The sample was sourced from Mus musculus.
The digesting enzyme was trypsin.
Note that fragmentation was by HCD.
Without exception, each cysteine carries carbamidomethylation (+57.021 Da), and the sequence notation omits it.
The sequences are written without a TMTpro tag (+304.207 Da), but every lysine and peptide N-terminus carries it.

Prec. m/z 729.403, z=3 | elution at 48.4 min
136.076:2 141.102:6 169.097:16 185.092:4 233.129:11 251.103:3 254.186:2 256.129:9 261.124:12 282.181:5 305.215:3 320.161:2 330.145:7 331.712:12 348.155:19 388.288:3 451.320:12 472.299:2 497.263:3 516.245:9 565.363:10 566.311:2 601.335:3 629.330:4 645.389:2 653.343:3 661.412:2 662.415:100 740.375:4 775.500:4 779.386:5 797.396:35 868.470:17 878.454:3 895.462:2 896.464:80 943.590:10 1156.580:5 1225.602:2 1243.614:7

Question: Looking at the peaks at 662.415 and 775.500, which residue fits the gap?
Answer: The separation is 113.085, consistent with leucine or isoleucine (L/I) at residue mass 113.084.

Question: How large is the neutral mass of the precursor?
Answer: Neutral mass = 3 × (m/z − 1.00728) = 2185.187 Da.

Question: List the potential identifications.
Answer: SSSSSGVPYSPAIPNK
How sure: 99%

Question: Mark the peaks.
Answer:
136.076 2 imm(Y)
141.102 6 internal-PA-CO
169.097 16 internal-PA
185.092 4 internal-SP
233.129 11 internal-PY-CO
251.103 3 internal-YS
254.186 2 none
256.129 9 internal-SPA
261.124 12 internal-PY
282.181 5 internal-PAI
305.215 3 intact tag
320.161 2 none
330.145 7 internal-PYS-H2O
331.712 12 y3++
348.155 19 internal-PYS
388.288 3 none
451.320 12 y1
472.299 2 y6++
497.263 3 none
516.245 9 internal-PYSPA
565.363 10 y2
566.311 2 b3
601.335 3 none
629.330 4 internal-PYSPAI
645.389 2 y3-NH3
653.343 3 b4
661.412 2 none
662.415 100 y3
740.375 4 b5
775.500 4 y4
779.386 5 b6-H2O
797.396 35 b6
868.470 17 a7
878.454 3 b7-H2O
895.462 2 none
896.464 80 b7
943.590 10 y6
1156.580 5 b9
1225.602 2 b10-H2O
1243.614 7 b10

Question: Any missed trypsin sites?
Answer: Zero missed sites.

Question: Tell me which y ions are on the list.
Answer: y1, y2, y3, y4 and y6.

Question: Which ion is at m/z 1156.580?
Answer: The peak at m/z 1156.580 is b9: the first 9 residues (SSSSSGVPY), charge 1+.